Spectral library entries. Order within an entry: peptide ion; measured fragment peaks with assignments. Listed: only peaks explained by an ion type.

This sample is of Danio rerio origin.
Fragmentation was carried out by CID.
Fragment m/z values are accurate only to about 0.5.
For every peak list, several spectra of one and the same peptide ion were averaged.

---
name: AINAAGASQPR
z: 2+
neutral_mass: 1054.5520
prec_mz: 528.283
peaks:
  - [272.2, 999, "y2+"]
  - [615.4, 894, "y6+"]
  - [784.4, 638, "b9+"]
  - [487.2, 468, "y4+"]
  - [400.2, 412, "y3+"]
  - [686.4, 328, "y7+"]
  - [441.2, 299, "b5+"]
  - [424.2, 215, "b5-NH3+"]
  - [569.2, 197, "b7+"]
  - [656.4, 195, "b8+"]
  - [370.2, 185, "b4+"]
  - [498.2, 182, "b6+"]
  - [767.4, 163, "b9-NH3+"]
  - [757.4, 144, "y8+"]
  - [401.2, 135, "y3+ iso1"]
Certainty: 0.99

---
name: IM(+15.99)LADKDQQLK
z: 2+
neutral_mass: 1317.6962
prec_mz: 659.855
peaks:
  - [759.6, 999, "y6+"]
  - [499.4, 752, "y4-NH3+"]
  - [516.4, 697, "y4+"]
  - [529.8, 655, "y9++"]
  - [803.4, 582, "b7+"]
  - [498.4, 568, "y4-H2O+"]
  - [1059.6, 555, "b9+"]
  - [1058.6, 544, "y9+"]
  - [631.4, 531, "y5+"]
  - [651.8, 520, "prec-NH3++"]
  - [874.6, 481, "y7+"]
  - [760.6, 480, "y6+ iso1"]
  - [560.4, 451, "b5+"]
  - [875.6, 336, "y7+ iso1"]
  - [804.4, 289, "b7+ iso1"]
  - [786.4, 288, "b7-NH3+"]
  - [785.4, 280, "b7-H2O+"]
  - [1172.8, 257, "b10+"]
  - [632.4, 245, "y5+ iso1"]
  - [517.4, 244, "y4+ iso1"]
  - [500.4, 231, "y4-NH3+ iso1"]
  - [374.2, 227, "b3+"]
  - [1173.8, 227, "b10+ iso1"]
  - [260.2, 223, "y2+"]
  - [445.2, 222, "b4+"]
Certainty: 0.99

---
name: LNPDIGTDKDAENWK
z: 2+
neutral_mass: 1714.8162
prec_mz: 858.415
peaks:
  - [744.8, 999, "y13++"]
  - [638.8, 548, "y11++"]
  - [647.4, 366, "y5+"]
  - [1163.6, 309, "y10+"]
  - [890.4, 233, "y7+"]
  - [849.4, 190, "prec-H2O++"]
  - [1276.6, 173, "y11+"]
  - [1069.6, 168, "b10+"]
  - [1164.6, 163, "y10+ iso1"]
  - [762.4, 140, "y6+"]
  - [648.4, 136, "y5+ iso1"]
  - [1277.6, 127, "y11+ iso1"]
  - [447.2, 116, "y3+"]
  - [1146.6, 110, "y10-NH3+"]
  - [891.4, 109, "y7+ iso1"]
  - [1005.4, 104, "y8+"]
  - [1070.6, 93, "b10+ iso1"]
  - [1488.8, 90, "y13+"]
  - [1145.6, 89, "y10-H2O+"]
  - [1051.6, 88, "b10-H2O+"]
  - [333.2, 87, "y2+"]
  - [1269.6, 85, "b12+"]
  - [826.4, 85, "b8+"]
  - [1106.6, 84, "y9+"]
  - [440.2, 83, "b4+"]
  - [553.2, 76, "b5+"]
  - [1147.6, 76, "y10-NH3+ iso1"]
  - [1270.6, 76, "b12+ iso1"]
Certainty: 0.99